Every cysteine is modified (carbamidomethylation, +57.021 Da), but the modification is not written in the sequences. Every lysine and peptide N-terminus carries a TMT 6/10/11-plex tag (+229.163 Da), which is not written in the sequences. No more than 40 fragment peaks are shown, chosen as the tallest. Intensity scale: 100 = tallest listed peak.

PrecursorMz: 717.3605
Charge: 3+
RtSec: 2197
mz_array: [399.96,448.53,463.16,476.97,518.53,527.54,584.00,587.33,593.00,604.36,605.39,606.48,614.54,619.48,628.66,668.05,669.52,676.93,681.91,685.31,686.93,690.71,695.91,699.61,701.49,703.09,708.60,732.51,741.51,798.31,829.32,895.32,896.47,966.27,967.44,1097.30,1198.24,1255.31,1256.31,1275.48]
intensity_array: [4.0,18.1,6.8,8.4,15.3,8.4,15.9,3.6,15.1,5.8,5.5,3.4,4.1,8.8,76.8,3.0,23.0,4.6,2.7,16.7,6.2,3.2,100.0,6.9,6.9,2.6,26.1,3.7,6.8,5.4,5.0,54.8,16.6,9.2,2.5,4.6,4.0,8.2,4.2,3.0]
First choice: GTGSHPWTMAPPPGSTPSR (99%)
Chemical formula: C91[13C]4H145N26[15N]O28S | Precursor mass error: +0.9 ppm | Explained intensity: 49% | Bonds covered: 7 of 18 | Protein match: RNA-binding protein Musashi homolog 1 (MSI1, O43347) | Residues: 285-303 | Protein's organism: Homo sapiens | Residues the ladder does not order: G1-H5, P6-W7, G14-R19
Ion assignments: 628.66: b10^2+, 895.32: y9, 448.53: y9^2+, 584.00: b9-H2O^2+, 593.00: b9^2+, 966.27: y10, 619.48: b10-H2O^2+, 527.54: b8^2+, 476.97: b7^2+, 1255.31: b10, 741.51: y14^2+, 604.36: y6, 798.31: y8, 1097.30: y11, 676.93: b11^2+, 1256.31: b10 isotope, 967.44: y10 isotope

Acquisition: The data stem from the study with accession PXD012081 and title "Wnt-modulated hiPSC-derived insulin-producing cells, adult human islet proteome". Derived from Homo sapiens. Conditions of this sample: run type: fraction series; material: hiPSC-derived pancreatic endocrine cells and adult pancreatic islets (mixed in TMT pool); extract: basic pH reversed-phase peptide fraction. Protease used: trypsin. Acquisition details: instrument Orbitrap Fusion, fragmentation CID. Fragment tolerance: 0.5 m/z.